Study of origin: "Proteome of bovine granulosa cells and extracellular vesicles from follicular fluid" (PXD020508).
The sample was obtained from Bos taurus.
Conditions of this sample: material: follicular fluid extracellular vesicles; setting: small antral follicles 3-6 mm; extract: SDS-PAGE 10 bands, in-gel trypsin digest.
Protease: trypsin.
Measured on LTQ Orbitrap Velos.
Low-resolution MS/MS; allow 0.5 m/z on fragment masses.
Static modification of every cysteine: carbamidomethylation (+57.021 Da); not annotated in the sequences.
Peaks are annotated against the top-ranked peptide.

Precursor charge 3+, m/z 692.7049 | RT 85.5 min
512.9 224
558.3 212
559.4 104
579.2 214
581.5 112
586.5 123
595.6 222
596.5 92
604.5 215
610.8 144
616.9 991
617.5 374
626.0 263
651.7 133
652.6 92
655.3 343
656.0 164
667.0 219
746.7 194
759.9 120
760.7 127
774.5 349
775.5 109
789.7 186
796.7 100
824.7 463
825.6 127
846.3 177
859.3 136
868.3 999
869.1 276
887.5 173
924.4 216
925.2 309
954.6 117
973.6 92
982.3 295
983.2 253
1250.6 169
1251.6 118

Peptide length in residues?
The peptide is 18 residues long.

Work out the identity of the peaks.
y(4) = 558.3, y(6) = 774.5, y(7) = 887.5, y(8) 2+ = 512.9, y(10) = 1250.6, y(10) 2+ = 626.0, y(12) 2+ = 746.7, y(14) 2+ = 824.7, y(15) 2+ = 868.3, y(15) 3+ = 579.2, y(16) 2+ = 924.4, y(16) 3+ = 616.9, y(17) 2+ = 982.3, y(17) 3+ = 655.3, b(11) 2+ = 595.6, b(14) 2+ = 759.9, b(11)-H2O 2+ = 586.5, y(4) 13C = 559.4, y(6) 13C = 775.5, y(10) 13C = 1251.6

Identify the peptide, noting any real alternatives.
IDISGVKIPEHLTDTYFK (0.99)

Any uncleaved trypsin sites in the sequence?
1 missed: after K7.

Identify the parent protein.
Large ribosomal subunit protein eL6 (RPL6, Q58DQ3), residues 200 to 217 (shared; other genes: 1).

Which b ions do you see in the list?
b11 and b14.